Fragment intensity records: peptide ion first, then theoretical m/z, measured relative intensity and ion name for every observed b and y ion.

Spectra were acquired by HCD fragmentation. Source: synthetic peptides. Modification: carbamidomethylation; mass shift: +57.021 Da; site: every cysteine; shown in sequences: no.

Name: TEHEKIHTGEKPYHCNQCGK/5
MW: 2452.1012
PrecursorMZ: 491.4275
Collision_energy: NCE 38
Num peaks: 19
147.113 47 y1
204.134 75 y2
231.098 48 b2
364.165 100 y3
368.156 30 b3
438.222 18 b7^2+
452.182 49 y7^2+
474.208 21 y11^3+
492.223 23 y4
497.199 24 b4
517.257 14 b9^2+
533.713 23 y8^2+
563.278 22 b14^3+
582.240 50 y9^2+
606.266 29 y5
654.636 17 b16^3+
739.319 13 y12^2+
766.297 50 y6
903.356 16 y7

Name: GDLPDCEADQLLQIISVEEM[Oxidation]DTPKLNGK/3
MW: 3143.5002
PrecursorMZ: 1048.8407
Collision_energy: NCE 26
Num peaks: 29
147.113 17 y1
204.134 31 y2
286.140 64 b3
318.177 40 y3
379.232 23 y7^2+
431.261 20 y4
639.306 29 y11^2+
656.409 55 y6
688.840 21 y12^2+
732.356 78 y13^2+
757.457 27 y7
788.898 35 y14^2+
845.440 47 y15^2+
872.484 23 y8
909.469 43 y16^2+
966.011 54 y17^2+
1022.553 64 y18^2+
1086.583 44 y19^2+
1144.096 72 y20^2+
1148.562 27 y10
1179.615 98 y21^2+
1244.136 48 y22^2+
1277.604 57 y11
1324.151 65 y23^2+
1376.673 26 y12
1381.665 53 y24^2+
1430.191 100 y25^2+
1463.705 40 y13
1576.789 29 y14

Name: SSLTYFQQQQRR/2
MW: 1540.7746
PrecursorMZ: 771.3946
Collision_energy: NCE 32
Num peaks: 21
175.071 27 b2
175.119 100 y1
288.155 24 b3
389.203 67 b4
422.231 7 y6^2+
459.279 6 y3
495.765 14 y7^2+
552.266 16 b5
577.297 25 y8^2+
587.337 7 y4
627.821 31 y9^2+
684.363 23 y10^2+
699.335 25 b6
715.396 7 y5
727.879 20 y11^2+
843.454 9 y6
955.452 7 b8
990.523 17 y7
1083.510 6 b9
1153.586 16 y8
1367.670 35 b11

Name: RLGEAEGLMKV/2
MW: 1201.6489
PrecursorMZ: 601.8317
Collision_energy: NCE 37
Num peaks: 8
118.086 13 y1
246.181 51 y2
456.257 15 b4
527.294 8 b5
656.336 27 b6
713.358 93 b7
826.442 100 b8
957.482 63 b9

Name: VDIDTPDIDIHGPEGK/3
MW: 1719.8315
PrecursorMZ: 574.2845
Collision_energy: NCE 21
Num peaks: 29
147.113 1 y1
204.134 3 y2
215.103 41 b2
312.659 1 y6^2+
328.187 10 b3
369.201 4 y7^2+
426.714 1 y8^2+
430.230 1 y4
443.214 8 b4
483.256 5 y9^2+
487.251 4 y5
540.770 1 y10^2+
544.261 8 b5
589.296 61 y11^2+
617.801 1 b11^2+
624.310 3 y6
639.820 44 y12^2+
641.314 1 b6
697.333 87 y13^2+
737.394 1 y7
753.875 100 y14^2+
756.341 1 b7
759.360 1 b14^2+
811.389 49 y15^2+
852.421 2 y8
965.505 1 y9
984.452 1 b9
1080.532 1 y10
1177.585 3 y11

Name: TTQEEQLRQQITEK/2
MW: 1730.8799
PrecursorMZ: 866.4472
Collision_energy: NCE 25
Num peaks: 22
147.113 32 y1
276.155 37 y2
377.203 100 y3
460.204 7 b4
490.287 24 y4
618.346 8 y5
621.807 40 b10^2+
636.849 10 y10^2+
701.370 10 y11^2+
728.873 21 b12^2+
746.404 11 y6
765.400 56 y12^2+
793.394 11 b13^2+
815.923 9 y13^2+
830.389 8 b7
902.505 11 y7
986.490 9 b8
1015.589 8 y8
1114.549 10 b9
1242.607 25 b10
1355.691 54 b11
1456.739 12 b12

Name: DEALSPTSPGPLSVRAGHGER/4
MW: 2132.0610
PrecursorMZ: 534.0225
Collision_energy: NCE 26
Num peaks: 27
175.119 3 y1
181.095 2 y3^2+
245.077 39 b2
316.114 43 b3
391.704 1 y7^2+
393.551 5 y11^3+
412.558 2 y12^3+
429.198 11 b4
441.239 2 y8^2+
444.909 49 y13^3+
473.920 11 y14^3+
484.755 4 y9^2+
507.602 2 y15^3+
516.230 14 b5
539.953 89 y16^3+
541.297 1 y10^2+
568.964 47 y17^3+
589.823 10 y11^2+
613.283 1 b6
618.334 20 y12^2+
666.860 100 y13^2+
710.376 35 y14^2+
714.330 1 b7
760.900 20 y15^2+
801.362 2 b8
809.426 12 y16^2+
852.942 5 y17^2+

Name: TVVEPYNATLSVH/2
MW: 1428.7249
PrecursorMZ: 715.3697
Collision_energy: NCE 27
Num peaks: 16
156.077 8 y1
201.123 77 b2
300.192 34 b3
342.177 7 y3
429.234 21 b4
455.261 5 y4
501.256 72 y9^2+
556.309 10 y5
565.777 6 y10^2+
615.312 6 y11^2+
627.346 5 y6
741.389 7 y7
904.452 7 y8
1001.505 100 y9
1130.548 26 y10
1229.616 30 y11

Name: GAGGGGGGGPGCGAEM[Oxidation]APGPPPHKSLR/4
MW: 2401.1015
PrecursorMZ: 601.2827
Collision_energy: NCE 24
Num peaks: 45
129.066 2 b2
175.119 1 y1
186.087 2 b3
243.109 2 b4
300.130 2 b5
357.152 2 b6
362.545 16 y10^3+
375.235 1 y3
386.224 2 y11^3+
414.173 1 b7
417.751 1 y7^2+
435.236 3 y12^3+
466.277 5 y8^2+
471.195 2 b8
478.250 5 y13^3+
494.788 5 y9^2+
501.929 3 y14^3+
520.937 4 y15^3+
528.216 3 b9
543.314 100 y10^2+
574.280 6 y16^3+
578.833 18 y11^2+
593.287 1 y17^3+
625.638 7 y18^3+
644.645 3 y19^3+
652.351 18 y12^2+
663.652 3 y20^3+
682.290 4 b11
682.660 2 y21^3+
701.667 2 y22^3+
716.872 16 y13^2+
720.674 5 y23^3+
739.681 3 y24^3+
752.390 3 y14^2+
758.688 5 y25^3+
780.901 12 y15^2+
842.321 4 b12
860.917 2 y16^2+
889.427 2 y17^2+
899.342 4 b13
937.954 1 y18^2+
970.380 5 b14
1099.422 4 b15
1246.458 1 b16
1317.495 1 b17

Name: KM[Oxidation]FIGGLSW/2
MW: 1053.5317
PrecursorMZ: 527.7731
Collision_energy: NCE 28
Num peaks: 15
205.097 86 y1
276.138 4 b2
292.129 100 y2
297.159 1 b5^2+
382.212 1 b7^2+
405.213 1 y3
423.206 3 b3
425.728 10 b8^2+
462.235 5 y4
536.290 13 b4
593.312 3 b5
632.340 2 y6
650.333 15 b6
763.417 75 b7
850.449 71 b8

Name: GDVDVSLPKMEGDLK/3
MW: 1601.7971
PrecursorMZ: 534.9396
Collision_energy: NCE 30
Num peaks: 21
147.113 20 y1
173.056 22 b2
260.197 43 y2
272.124 7 b3
387.151 8 b4
410.715 3 y7^2+
432.245 4 y4
459.242 36 y8^2+
486.219 2 b5
515.784 12 y9^2+
559.300 39 y10^2+
561.288 4 y5
608.834 42 y11^2+
666.347 100 y12^2+
692.328 12 y6
715.882 33 y13^2+
820.423 4 y7
917.476 68 y8
1030.560 3 y9
1117.592 12 y10
1171.566 3 b11

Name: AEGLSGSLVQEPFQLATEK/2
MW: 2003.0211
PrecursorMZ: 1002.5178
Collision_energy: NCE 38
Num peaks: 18
147.113 13 y1
201.087 52 b2
258.108 100 b3
371.193 7 b4
377.203 26 y3
448.240 30 y4
458.225 4 b5
515.246 3 b6
561.324 28 y5
602.278 5 b7
689.383 12 y6
814.430 6 b9
836.451 4 y7
933.504 54 y8
1062.547 12 y9
1190.605 10 y10
1289.674 12 y11
1402.758 3 y12

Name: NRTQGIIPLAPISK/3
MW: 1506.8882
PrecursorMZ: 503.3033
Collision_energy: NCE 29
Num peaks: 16
147.113 3 y1
234.145 8 y2
271.151 1 b2
279.143 4 b5^2+
335.685 5 b6^2+
363.231 54 y7^2+
419.773 2 y8^2+
444.282 35 y4
500.258 4 b4
515.319 23 y5
557.279 42 b5
628.403 12 y6
670.363 100 b6
725.456 99 y7
783.447 31 b7
838.540 5 y8